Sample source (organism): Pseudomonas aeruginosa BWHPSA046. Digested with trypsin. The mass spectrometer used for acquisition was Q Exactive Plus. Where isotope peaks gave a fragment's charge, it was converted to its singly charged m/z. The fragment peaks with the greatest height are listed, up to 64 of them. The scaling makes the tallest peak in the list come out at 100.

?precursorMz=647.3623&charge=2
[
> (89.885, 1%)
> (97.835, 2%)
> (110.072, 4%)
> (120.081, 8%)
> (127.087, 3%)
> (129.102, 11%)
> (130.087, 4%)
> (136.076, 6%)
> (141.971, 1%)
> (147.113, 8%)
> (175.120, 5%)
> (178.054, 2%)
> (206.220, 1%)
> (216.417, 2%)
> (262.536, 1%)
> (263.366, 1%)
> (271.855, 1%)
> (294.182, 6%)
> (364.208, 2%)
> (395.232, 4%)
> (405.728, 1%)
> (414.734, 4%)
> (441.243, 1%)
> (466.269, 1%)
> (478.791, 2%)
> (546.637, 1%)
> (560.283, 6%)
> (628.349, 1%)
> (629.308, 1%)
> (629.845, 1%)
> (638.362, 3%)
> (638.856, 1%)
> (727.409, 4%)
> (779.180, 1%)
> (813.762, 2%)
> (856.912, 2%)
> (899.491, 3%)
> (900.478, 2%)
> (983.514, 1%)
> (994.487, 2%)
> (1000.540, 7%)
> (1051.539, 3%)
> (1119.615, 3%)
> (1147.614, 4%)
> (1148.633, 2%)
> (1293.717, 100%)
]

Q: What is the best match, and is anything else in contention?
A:
#1 RLTEQVTATFK: near certain

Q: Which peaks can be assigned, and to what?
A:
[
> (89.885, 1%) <unknown>
> (97.835, 2%) <unknown>
> (110.072, 4%) <unknown>
> (120.081, 8%) <F immonium>
> (127.087, 3%) <unknown>
> (129.102, 11%) <y1-H2O>
> (130.087, 4%) <y1-NH3>
> (136.076, 6%) <unknown>
> (141.971, 1%) <unknown>
> (147.113, 8%) <y1>
> (175.120, 5%) <unknown>
> (178.054, 2%) <unknown>
> (206.220, 1%) <unknown>
> (216.417, 2%) <unknown>
> (262.536, 1%) <unknown>
> (263.366, 1%) <unknown>
> (271.855, 1%) <unknown>
> (294.182, 6%) <y2>
> (364.208, 2%) <b6^2>
> (395.232, 4%) <y3>
> (405.728, 1%) <b7-H2O^2>
> (414.734, 4%) <b7^2>
> (441.243, 1%) <b8-H2O^2>
> (466.269, 1%) <y4>
> (478.791, 2%) <unknown>
> (546.637, 1%) <unknown>
> (560.283, 6%) <unknown>
> (628.349, 1%) <b5>
> (629.308, 1%) <unknown>
> (629.845, 1%) <unknown>
> (638.362, 3%) <p-H2O^2>
> (638.856, 1%) <p-NH3^2>
> (727.409, 4%) <b6>
> (779.180, 1%) <unknown>
> (813.762, 2%) <unknown>
> (856.912, 2%) <unknown>
> (899.491, 3%) <b8>
> (900.478, 2%) <unknown>
> (983.514, 1%) <b9-NH3>
> (994.487, 2%) <unknown>
> (1000.540, 7%) <b9>
> (1051.539, 3%) <unknown>
> (1119.615, 3%) <y10-H2O>
> (1147.614, 4%) <b10>
> (1148.633, 2%) <unknown>
> (1293.717, 100%) <p>
]